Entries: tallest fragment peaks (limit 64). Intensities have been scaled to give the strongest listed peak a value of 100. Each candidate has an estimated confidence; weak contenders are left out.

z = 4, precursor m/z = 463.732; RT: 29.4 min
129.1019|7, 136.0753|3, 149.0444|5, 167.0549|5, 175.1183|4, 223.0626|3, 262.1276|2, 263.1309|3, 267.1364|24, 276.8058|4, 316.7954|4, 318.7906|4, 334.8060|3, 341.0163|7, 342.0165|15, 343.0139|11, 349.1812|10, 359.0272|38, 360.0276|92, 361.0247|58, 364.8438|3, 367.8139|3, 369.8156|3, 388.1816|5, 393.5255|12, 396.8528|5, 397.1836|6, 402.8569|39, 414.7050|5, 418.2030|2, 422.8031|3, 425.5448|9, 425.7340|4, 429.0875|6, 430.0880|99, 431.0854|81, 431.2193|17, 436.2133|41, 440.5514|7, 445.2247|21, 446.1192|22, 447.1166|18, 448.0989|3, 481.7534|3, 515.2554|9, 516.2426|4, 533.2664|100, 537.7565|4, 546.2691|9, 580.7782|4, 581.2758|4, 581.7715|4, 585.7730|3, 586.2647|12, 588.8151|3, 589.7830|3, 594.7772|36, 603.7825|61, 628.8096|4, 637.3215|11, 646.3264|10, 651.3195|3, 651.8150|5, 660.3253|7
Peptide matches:
#1 DRRERDYTNLPSSSR (near certain)
Modifications: none
Share of listed intensity explained: 38%
Bond coverage: 8 of 14
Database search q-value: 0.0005
Protein match: Macrophage colony-stimulating factor 1 receptor (CSF1R, P07333)
Location: 917-931
Peak labels:
ion	m/z
Imm-Y	136.0753
y1	175.1183
y5++	267.1364
b6+++	276.8058
y3	349.1812
b8+++	364.8438
b9+++	402.8569
b6++	414.7050
y4-H2O	418.2030
y8++	431.2193
y4	436.2133
b10+++	440.5514
y5-H2O	515.2554
y5-NH3	516.2426
y5	533.2664
b8-H2O++	537.7565
b9-H2O++	594.7772
b9++	603.7825
b10-H2O++	651.3195
b10-NH3++	651.8150
b10++	660.3253

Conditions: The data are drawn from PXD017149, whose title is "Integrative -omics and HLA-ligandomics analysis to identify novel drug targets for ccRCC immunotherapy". The sample derives from Homo sapiens. Data were acquired on peptides that had not been treated with a protease. The spectra come from LTQ Orbitrap, and fragmentation was by HCD.